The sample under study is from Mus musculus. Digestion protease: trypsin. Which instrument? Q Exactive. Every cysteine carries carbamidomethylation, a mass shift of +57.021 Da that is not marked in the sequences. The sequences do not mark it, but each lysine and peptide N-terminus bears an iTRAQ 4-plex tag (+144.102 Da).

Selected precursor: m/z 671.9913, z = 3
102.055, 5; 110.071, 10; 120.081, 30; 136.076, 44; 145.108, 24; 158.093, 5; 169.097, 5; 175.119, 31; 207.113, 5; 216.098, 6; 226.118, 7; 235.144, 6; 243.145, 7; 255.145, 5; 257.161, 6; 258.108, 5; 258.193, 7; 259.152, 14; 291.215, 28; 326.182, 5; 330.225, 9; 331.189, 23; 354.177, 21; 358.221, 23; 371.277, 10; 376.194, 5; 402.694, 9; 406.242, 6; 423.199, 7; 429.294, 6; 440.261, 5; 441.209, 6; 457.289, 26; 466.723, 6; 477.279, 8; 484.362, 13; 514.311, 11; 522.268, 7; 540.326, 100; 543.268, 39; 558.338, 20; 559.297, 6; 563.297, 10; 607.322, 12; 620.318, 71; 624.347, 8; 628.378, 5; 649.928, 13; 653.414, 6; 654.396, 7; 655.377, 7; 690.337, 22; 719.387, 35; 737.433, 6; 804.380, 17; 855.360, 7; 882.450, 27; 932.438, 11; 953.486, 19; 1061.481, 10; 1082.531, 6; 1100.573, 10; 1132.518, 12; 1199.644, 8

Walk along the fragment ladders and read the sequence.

The 3+ precursor at m/z 671.9913 corresponds to a neutral mass of 2012.952 Da.

Reading from the C-terminal end, the y series starts at water plus a proton (19.018):
y1 175.119: +156.101 = R
y ion 563.297: +388.178 = unidentified residues
y ion 620.318: +57.021 = G
y ion 719.387: +99.069 = V
y ion 882.450: +163.063 = Y
y ion 953.486: +71.036 = A
y ion 1082.531: +129.045 = E
Mass difference, last y ion to MH+: 931.43 = unidentified residues

The b-ion series, read from the N-terminus, with a start of 1.007 (one proton):
b1 331.189: +330.182 = W with the terminal +144.10
b3 543.268: +212.079 = tentatively D + P, order unknown
b4 690.337: +147.069 = F
b5 804.380: +114.043 = N
b6 932.438: +128.058 = Q
b7 1061.481: +129.043 = E
b8 1132.518: +71.037 = A

The steps fix W<gap 212.079>FNQEAYVG<gap 388.178>R, where a mass stands for residues that they leave open.

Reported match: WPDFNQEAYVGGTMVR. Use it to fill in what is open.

The gap of 212.079 is PD, calculated 212.080.
The gap of 388.178 is GTMV, calculated 388.178.
Its calculated mass is 2012.954 Da, and the precursor gives 2012.952.

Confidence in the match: 99%
Fragment assignments: y1 = 175.119; y5 = 563.297; y6 = 620.318; y7 = 719.387; y8 = 882.450; y9 = 953.486; y10 = 1082.531; b1 = 331.189; b3 = 543.268; b4 = 690.337; b5 = 804.380; b6 = 932.438; b7 = 1061.481; b8 = 1132.518; y1-NH3 = 158.093; y2-NH3 = 257.161; internal GGT = 216.098; internal QE = 258.108; imm(E) = 102.055; imm(F) = 120.081; imm(Y) = 136.076; cleaved tag = 145.108